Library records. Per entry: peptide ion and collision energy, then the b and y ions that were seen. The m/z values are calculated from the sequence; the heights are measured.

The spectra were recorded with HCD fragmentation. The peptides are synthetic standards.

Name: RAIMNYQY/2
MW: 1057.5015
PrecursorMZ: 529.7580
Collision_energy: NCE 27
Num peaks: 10
182.081 93 y1
293.660 6 b5²⁺
310.140 8 y2
341.230 3 b3
375.192 33 b6²⁺
439.221 4 b7²⁺
472.270 20 b4
586.313 100 b5
749.376 83 b6
877.435 88 b7

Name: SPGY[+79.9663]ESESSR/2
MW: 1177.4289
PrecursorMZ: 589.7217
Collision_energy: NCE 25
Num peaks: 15
175.119 3 y1
185.092 12 b2
242.114 5 b3
262.151 2 y2
349.183 9 y3
478.226 5 y4
485.143 11 b4
497.679 17 y8²⁺
546.206 100 y9²⁺
565.258 12 y5
614.186 3 b5
694.300 19 y6
830.260 2 b7
937.330 7 y7
994.351 39 y8

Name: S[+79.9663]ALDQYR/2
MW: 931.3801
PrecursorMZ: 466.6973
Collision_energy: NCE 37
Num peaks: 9
175.119 23 y1
239.043 3 b2
338.182 14 y2
347.680 2 y5²⁺
352.127 1 b3
466.241 60 y3
581.268 100 y4
694.352 33 y5
765.389 12 y6

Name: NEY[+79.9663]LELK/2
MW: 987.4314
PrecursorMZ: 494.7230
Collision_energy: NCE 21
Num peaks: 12
147.113 40 y1
244.093 42 b2
260.197 54 y2
389.239 18 y3
437.702 24 y6²⁺
487.122 12 b3
502.324 28 y4
600.207 6 b4
729.249 19 b5
745.353 100 y5
842.333 8 b6
874.396 39 y6

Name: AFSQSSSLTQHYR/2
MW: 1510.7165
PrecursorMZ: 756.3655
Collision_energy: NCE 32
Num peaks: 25
175.119 19 y1
219.113 51 b2
306.145 13 b3
338.182 28 y2
434.203 4 b4
452.735 2 y7²⁺
475.241 35 y3
496.251 3 y8²⁺
521.235 6 b5
539.767 11 y9²⁺
603.300 25 y4
603.797 9 y10²⁺
608.267 2 b6
647.313 43 y11²⁺
695.299 1 b7
704.347 51 y5
720.847 11 y12²⁺
817.432 25 y6
904.464 43 y7
991.496 64 y8
1078.528 100 y9
1174.549 3 b11
1206.586 16 y10
1293.618 34 y11
1337.612 2 b12

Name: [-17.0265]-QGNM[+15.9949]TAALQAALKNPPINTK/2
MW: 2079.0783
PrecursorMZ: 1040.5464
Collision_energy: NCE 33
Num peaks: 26
147.113 4 y1
248.160 6 y2
283.104 14 b3
362.203 14 y3
430.139 22 b4
475.287 2 y4
531.187 17 b5
572.340 14 y5
602.224 20 b6
669.393 100 y6
673.261 27 b7
704.420 2 y13²⁺
739.938 1 y14²⁺
775.457 2 y15²⁺
783.436 17 y7
786.345 6 b8
911.531 8 y8
985.441 6 b10
1024.615 5 y9
1095.652 7 y10
1166.689 9 y11
1294.748 6 y12
1407.832 6 y13
1411.700 4 b14
1478.869 4 y14
1549.906 2 y15

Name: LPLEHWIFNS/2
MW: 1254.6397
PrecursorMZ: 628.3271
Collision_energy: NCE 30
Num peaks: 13
106.050 10 y1
211.144 31 b2
220.093 72 y2
367.161 29 y3
388.708 33 b6²⁺
445.250 23 b7²⁺
518.784 14 b8²⁺
571.785 19 y9²⁺
590.330 28 b5
776.409 98 b6
889.493 100 b7
1036.562 44 b8
1142.563 15 y9

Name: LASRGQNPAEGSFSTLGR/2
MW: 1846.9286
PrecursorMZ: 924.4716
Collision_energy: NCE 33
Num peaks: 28
175.119 47 y1
185.128 13 b2
232.140 17 y2
272.160 4 b3
345.224 7 y3
428.262 38 b4
446.272 7 y4
485.283 5 b5
512.762 5 b10²⁺
533.304 16 y5
541.273 5 b11²⁺
613.342 13 b6
658.323 4 b13²⁺
680.373 12 y6
727.385 49 b7
767.405 5 y7
824.426 86 y8
832.411 14 y16²⁺
895.474 21 b9
953.469 18 y9
1024.517 79 b10
1121.559 100 y11
1168.571 13 b12
1235.601 23 y12
1315.639 7 b13
1402.671 11 b14
1420.682 34 y14
1673.824 5 b17